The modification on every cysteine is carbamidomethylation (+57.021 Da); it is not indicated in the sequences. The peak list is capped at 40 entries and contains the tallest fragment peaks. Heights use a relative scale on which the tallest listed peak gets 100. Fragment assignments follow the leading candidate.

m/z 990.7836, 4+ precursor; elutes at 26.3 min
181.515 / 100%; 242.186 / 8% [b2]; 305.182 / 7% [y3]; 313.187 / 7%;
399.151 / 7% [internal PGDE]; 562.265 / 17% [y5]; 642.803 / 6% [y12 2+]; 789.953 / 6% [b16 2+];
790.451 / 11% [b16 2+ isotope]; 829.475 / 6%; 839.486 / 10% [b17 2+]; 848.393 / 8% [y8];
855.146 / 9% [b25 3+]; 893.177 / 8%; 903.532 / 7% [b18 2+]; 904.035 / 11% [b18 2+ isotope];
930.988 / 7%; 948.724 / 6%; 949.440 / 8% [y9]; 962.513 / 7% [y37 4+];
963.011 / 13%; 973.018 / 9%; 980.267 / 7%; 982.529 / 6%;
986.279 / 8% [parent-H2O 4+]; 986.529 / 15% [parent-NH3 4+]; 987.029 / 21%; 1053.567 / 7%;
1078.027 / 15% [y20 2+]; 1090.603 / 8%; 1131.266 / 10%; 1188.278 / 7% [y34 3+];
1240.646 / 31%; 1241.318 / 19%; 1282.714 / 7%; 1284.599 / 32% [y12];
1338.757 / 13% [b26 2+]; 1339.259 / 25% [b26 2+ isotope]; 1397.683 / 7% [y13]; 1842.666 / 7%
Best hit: IKGVGDVLAGRVEQGVVKPGDEVIFLPTHTTANPCTGK [90%]
Modifications: only the fixed ones; Elemental formula: C174H287N49O54S; Calculated monoisotopic mass: 3959.0939 Da; Explained intensity: 47%; Cleavages seen: 12 of 37; Precursor neutral mass: 3959.105 Da

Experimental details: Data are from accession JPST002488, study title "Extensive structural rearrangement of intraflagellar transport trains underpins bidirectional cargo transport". Taxon: Chlamydomonas reinhardtii. Sample conditions: strain: CC-4422 (dhc1b-3, mt+); genotype: dhc1b-3 temperature-sensitive dynein-2 heavy chain mutant; material: cilia; treatment: 34 °C for 10 hours, in situ DSSO cross-linking; medium: Tris-acetate-phosphate (TAP); extract: DSSO cross-linked peptides, size exclusion chromatography fraction; fraction: SEC B2. Proteolytic enzyme: trypsin. Instrument for these spectra: Orbitrap Eclipse.